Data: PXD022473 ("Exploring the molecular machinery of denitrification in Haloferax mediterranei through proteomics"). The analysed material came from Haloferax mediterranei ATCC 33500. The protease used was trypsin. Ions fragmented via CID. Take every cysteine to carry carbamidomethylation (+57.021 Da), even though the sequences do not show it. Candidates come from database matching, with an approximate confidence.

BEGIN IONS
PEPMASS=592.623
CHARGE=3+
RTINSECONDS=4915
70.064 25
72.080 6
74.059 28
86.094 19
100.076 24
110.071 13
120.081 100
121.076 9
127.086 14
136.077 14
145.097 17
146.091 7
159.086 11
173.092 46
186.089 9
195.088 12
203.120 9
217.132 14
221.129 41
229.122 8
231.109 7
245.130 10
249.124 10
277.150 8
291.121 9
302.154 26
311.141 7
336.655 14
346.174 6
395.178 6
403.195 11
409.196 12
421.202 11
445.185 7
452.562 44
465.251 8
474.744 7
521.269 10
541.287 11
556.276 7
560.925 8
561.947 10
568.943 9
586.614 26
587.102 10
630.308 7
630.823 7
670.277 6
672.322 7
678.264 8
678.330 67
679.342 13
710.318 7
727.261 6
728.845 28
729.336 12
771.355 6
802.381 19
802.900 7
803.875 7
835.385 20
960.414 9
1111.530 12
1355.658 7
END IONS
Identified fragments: [(70.064, "P immonium"), (74.059, "T immonium"), (86.094, "L/I immonium"), (110.071, "H immonium"), (120.081, "F immonium"), (136.077, "Y immonium"), (145.097, "a2"), (173.092, "b2"), (217.132, "internal PF-CO"), (221.129, "internal TF-CO"), (245.130, "internal PF"), (249.124, "internal TF"), (302.154, "b3-H2O"), (311.141, "internal FY"), (346.174, "internal FTP"), (403.195, "b4-H2O"), (409.196, "y6-H2O++"), (421.202, "b4"), (474.744, "y7++"), (541.287, "y4"), (556.276, "y8++"), (568.943, "y13+++"), (586.614, "precursor-H2O+++"), (672.322, "y5"), (678.330, "y10++"), (728.845, "y11++"), (802.381, "y12++"), (835.385, "y6"), (1111.530, "y8"), (1355.658, "y10")]
Top candidate: ATFTPFYIYMHTQR (99%)
Modified residues: none
Molecular formula: C84H118N20O21S
Calculated monoisotopic mass: 1774.8501 Da
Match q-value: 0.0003
Neutral mass: 1774.847 Da